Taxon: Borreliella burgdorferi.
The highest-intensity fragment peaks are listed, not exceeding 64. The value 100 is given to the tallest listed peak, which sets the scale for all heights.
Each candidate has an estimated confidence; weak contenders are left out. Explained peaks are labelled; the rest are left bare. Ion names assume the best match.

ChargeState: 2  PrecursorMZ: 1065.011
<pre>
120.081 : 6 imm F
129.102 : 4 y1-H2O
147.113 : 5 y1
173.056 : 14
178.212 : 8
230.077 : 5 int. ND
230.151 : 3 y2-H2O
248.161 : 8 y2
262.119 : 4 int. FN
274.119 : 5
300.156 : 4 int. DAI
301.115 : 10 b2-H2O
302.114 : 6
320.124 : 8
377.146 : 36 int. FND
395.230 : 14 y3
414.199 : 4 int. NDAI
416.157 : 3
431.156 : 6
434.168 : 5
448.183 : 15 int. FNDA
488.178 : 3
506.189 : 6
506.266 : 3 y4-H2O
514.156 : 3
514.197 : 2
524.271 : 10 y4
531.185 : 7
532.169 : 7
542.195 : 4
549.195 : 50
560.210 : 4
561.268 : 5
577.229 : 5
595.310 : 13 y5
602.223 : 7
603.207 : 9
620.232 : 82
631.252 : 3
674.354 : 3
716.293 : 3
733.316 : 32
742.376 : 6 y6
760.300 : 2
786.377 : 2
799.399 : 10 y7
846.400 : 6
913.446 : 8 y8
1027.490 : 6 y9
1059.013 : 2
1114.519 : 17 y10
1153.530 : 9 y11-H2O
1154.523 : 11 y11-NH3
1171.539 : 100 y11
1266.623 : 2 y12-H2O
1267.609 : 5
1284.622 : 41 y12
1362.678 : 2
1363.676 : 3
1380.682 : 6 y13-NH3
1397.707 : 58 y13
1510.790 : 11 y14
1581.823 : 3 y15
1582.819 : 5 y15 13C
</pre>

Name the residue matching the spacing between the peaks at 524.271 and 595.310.
Subtraction gives 71.039, which matches the residue mass of alanine (A) (71.037).

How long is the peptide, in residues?
19 residues long.

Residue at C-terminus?
K, lysine.

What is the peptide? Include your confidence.
(ac)-EFNDAILIGSNNGFAEFTK (98%)

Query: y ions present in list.
y1, y2, y3, y4, y5, y6, y7, y8, y9, y10, y11, y12, y13, y14 and y15.

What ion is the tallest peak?
At m/z 1171.539: y11, corresponding to the last 11 residues (GSNNGFAEFTK), charge 1+.